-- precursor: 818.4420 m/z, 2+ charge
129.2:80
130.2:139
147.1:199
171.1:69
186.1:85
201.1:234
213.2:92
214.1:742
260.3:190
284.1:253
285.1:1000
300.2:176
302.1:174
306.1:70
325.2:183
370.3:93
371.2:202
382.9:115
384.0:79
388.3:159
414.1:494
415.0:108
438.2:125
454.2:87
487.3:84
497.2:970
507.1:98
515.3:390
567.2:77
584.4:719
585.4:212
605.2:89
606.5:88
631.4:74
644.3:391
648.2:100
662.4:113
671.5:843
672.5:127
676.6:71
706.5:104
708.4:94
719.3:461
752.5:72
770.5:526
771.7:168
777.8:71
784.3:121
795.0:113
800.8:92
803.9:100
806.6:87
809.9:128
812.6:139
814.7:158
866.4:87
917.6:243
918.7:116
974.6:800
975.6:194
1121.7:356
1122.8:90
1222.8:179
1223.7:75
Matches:
* (carb)-AVAETFGFVSPVQIK [probable, 90%]
Modified residues: carbamylation on the N-terminus
Formula: C76H118N18O22
Theoretical neutral mass: 1634.8668 Da
Mass error: +1.6 ppm
Explained intensity: 76%
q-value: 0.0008
Ion assignments:
147.1: y1
260.3: y2
388.3: y3
487.3: y4
584.4: y5
671.5: y6
770.5: y7
917.6: y8
974.6: y9
1121.7: y10
1222.8: y11
676.6: y12(2+)
214.1: b2
285.1: b3
414.1: b4
515.3: b5
662.4: b6
719.3: b7
866.4: b8
129.2: y1-H2O
130.2: y1-NH3
370.3: y3-H2O
371.2: y3-NH3
752.5: y7-H2O
497.2: b5-H2O
644.3: b6-H2O
186.1: a2
415.0: b4 13C
585.4: y5 13C
672.5: y6 13C
771.7: y7 13C
918.7: y8 13C
975.6: y9 13C
1122.8: y10 13C
1223.7: y11 13C

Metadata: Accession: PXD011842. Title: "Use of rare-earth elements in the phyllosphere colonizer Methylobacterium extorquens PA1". Sample: Methylorubrum extorquens PA1. Conditions of this sample: strain: PA1; material: bacterial cells; setting: in planta (Arabidopsis thaliana phyllosphere). For digestion, trypsin was used. For these measurements the instrument was Orbitrap Fusion and fragmentation was done by HCD. Fragment m/z values are accurate only to about 0.5.